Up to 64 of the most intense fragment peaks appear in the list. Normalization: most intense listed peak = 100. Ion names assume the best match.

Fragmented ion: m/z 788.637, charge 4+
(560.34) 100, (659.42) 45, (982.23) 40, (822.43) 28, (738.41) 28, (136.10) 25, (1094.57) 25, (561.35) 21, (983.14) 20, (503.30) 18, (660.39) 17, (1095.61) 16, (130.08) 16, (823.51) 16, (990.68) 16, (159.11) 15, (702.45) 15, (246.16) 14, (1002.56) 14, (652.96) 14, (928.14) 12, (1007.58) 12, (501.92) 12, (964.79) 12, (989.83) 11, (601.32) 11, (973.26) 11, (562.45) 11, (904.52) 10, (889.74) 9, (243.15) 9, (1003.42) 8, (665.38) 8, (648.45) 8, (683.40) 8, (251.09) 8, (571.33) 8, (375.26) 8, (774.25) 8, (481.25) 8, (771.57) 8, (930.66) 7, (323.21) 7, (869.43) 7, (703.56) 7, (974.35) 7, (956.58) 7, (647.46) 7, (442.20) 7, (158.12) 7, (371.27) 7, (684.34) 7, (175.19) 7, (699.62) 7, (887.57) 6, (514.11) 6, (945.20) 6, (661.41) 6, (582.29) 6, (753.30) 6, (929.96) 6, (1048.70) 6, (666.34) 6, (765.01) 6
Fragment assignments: 136.10 immonium Y | 158.12 y1-NH3 | 175.19 y1 | 243.15 b2 | 371.27 b3 | 442.20 b4 | 501.92 y9++ | 601.32 y5 | 647.46 y12++ | 699.62 y19+++ | 702.45 y6 | 703.56 y6 13C | 869.43 y8-H2O | 887.57 y8 | 904.52 y24+++ | 928.14 y25+++ | 929.96 b16++ | 1002.56 y9 | 1003.42 y9 13C | 1048.70 y19++
Candidate peptides: {"NQQALEMLKPHQEPTLYGAN(+0.98)GQTSTTHR": 0.95}
Molecular formula: C133H211N41O46S; Calculated monoisotopic mass: 3150.5153 Da; Bonds covered: 10 of 27; Observed mass: 3150.519 Da; Residues the ladder does not order: N1-Q2, L5-K9, P10-L16, Y17-A19, G21-Q22, S24-H27

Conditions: Digest: trypsin. Note that the data were acquired on Orbitrap Fusion with HCD fragmentation. The fragment scans are low resolution (about ±0.5 m/z).